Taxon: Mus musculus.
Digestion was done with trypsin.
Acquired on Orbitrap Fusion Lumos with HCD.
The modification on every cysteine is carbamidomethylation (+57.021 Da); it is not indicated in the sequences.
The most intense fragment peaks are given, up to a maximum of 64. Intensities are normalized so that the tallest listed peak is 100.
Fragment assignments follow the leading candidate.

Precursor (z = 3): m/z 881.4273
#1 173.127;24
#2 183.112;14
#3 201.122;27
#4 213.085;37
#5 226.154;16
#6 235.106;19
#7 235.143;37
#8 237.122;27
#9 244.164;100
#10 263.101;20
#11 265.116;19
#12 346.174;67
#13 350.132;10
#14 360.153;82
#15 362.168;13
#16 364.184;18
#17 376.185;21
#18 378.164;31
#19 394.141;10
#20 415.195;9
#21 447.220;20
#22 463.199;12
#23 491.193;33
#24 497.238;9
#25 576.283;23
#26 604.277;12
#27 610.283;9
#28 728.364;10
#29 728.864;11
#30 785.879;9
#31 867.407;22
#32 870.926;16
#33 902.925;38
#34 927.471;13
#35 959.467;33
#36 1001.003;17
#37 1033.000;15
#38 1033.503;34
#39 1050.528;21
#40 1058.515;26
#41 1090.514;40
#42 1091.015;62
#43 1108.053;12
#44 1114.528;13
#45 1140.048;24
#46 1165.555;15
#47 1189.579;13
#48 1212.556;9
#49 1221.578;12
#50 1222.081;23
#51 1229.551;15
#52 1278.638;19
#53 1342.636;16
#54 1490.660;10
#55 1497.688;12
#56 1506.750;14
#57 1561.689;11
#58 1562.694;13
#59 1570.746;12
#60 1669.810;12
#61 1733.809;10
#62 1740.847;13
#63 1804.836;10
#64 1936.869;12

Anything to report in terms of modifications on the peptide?
Yes. Modification list: oxidation on M17.

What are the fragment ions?
y2 +PK at 244.16 | y8 at 1114.53 | y9 +D at 1229.55 | y10 +L at 1342.64 | y11^2+ +I at 728.36 | y12 +D at 1570.75 | y12^2+ at 785.88 | y13 +Y at 1733.81 | y13^2+ at 867.41 | y14 +A at 1804.84 | y14^2+ at 902.93 | y15^2+ +L at 959.47 | y16^2+ +F at 1033.00 | y17^2+ +D at 1090.51 | y18^2+ +V at 1140.05 | y19^2+ +Y at 1221.58 | b2 +VT at 201.12 | b3 +Y at 364.18 | y2-H2O at 226.15 | y8-CH4SO at 1050.53 | y9-CH4SO at 1165.56 | y10-CH4SO at 1278.64 | y12-CH4SO at 1506.75 | y13-CH4SO at 1669.81 | y14-CH4SO at 1740.85 | y14-CH4SO^2+ at 870.93 | y15-CH4SO^2+ at 927.47 | y16-CH4SO^2+ at 1001.00 | y17-CH4SO^2+ at 1058.52 | y18-CH4SO^2+ at 1108.05 | y19-CH4SO^2+ at 1189.58 | b2-H2O at 183.11 | b3-H2O at 346.17 | a2 at 173.13 | int. AYD at 350.13 | int. VDF at 362.17 | int. DFL at 376.19 | int. YVD at 378.16 | int. DFLA at 447.22 | y11^2+ iso1 at 728.86 | y16^2+ iso1 at 1033.50 | y17^2+ iso1 at 1091.02 | y19^2+ iso1 at 1222.08

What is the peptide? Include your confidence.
{"VTYVDFLAYDILDQYRM(+15.99)FEPK": "99%"}

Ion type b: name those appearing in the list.
b2 and b3.

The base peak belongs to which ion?
That peak, m/z 244.164, is y2: the last 2 residues (PK), charge 1+.

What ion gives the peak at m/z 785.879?
m/z 785.879 corresponds to y12^2+, i.e. the last 12 residues (DILDQYRMFEPK), charge 2+.